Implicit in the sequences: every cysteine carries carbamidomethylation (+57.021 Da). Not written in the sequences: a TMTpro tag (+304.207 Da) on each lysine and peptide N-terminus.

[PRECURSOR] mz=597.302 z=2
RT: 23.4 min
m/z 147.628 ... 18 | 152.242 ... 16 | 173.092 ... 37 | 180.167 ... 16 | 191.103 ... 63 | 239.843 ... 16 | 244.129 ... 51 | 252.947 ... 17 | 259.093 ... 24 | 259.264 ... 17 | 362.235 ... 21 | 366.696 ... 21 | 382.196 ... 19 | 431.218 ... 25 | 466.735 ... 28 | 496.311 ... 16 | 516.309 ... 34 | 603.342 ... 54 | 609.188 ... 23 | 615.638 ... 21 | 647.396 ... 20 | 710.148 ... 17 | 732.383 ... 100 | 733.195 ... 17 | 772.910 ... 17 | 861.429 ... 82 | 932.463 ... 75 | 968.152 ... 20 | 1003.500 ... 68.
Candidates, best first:
1. GPGSEEAATA | secure, 99%
Mods: only the fixed ones; Elemental formula: C43[13C]7H81N11[15N]2O20; Bonds covered: 7 of 9; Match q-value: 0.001; Protein: AP-3 complex subunit beta-2 (Ap3b2, Q9JME5); Residues: 279-288; Protein's organism: Mus musculus; Neutral mass: 1192.589 Da; Residues the ladder does not order: P2-G3, T9-A10
Marked peaks:
b5	732.38
b6	861.43
b7	932.46
b8	1003.50
y2	191.10
b4	603.34
y3-H2O	244.13
y2-H2O	173.09
b3	516.31
internal EE	259.09
b1	362.24

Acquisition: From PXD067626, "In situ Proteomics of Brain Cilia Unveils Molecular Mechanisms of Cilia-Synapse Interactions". Sample species: Mus musculus. Recorded for this sample: extract: streptavidin-enriched biotinylated proteins; fraction: fraction 12. Enzymatic digestion was performed using trypsin. The experiment used HCD for fragmentation.